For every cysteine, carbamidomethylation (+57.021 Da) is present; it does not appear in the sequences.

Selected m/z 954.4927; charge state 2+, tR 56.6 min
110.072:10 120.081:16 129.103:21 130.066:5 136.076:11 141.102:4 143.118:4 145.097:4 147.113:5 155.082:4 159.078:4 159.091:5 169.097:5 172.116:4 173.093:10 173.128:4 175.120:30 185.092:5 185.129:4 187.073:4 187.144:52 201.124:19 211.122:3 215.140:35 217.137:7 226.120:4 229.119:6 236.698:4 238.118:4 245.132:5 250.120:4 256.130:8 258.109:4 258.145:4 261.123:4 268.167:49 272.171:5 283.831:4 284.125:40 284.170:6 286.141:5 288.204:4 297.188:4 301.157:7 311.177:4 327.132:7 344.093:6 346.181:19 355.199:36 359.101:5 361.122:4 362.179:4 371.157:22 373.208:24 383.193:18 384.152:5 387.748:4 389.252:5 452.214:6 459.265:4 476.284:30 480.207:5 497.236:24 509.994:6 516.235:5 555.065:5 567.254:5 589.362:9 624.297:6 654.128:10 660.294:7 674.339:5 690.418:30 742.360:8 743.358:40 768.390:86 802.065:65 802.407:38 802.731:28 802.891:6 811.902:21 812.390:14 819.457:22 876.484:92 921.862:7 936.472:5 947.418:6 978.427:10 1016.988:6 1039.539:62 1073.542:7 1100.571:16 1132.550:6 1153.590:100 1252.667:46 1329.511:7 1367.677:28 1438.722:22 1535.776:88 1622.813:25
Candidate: ATISPADVNYGETLSTLR
ID confidence: confident
Other candidates: n/a
Modified residues: none | Calculated mass: 1906.9636 Da | Mass error: +3.8 ppm | Explained intensity: 68% | Cleavages seen: 16 of 17
Peak labels: 175.120 y1; 288.204 y2; 389.252 y3; 476.284 y4; 589.362 y5; 690.418 y6; 819.457 y7; 876.484 y8; 1039.539 y9; 1153.590 y10; 1252.667 y11; 1367.677 y12; 1438.722 y13; 1535.776 y14; 768.390 y14²⁺; 1622.813 y15; 811.902 y15²⁺; 173.093 b2; 373.208 b4; 459.265 y4-NH3; 802.891 y15-H2O²⁺; 155.082 b2-H2O; 268.167 b3-H2O; 355.199 b4-H2O; 145.097 a2; 141.102 int(PA-CO); 159.078 int(AD-CO); 169.097 int(PA); 173.128 int(IS-CO); 185.092 int(SP); 187.073 int(AD); 187.144 int(TI-CO); 201.124 int(IS); 215.140 int(TI); 238.118 int(SPA-H2O); 256.130 int(SPA); 284.125 int(PAD); 286.141 int(ADV); 371.157 int(SPAD); 383.193 int(PADV); 497.236 int(PADVN); 136.076 imm(Y)

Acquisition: The sample is from Homo sapiens. Fragmentation was done with HCD.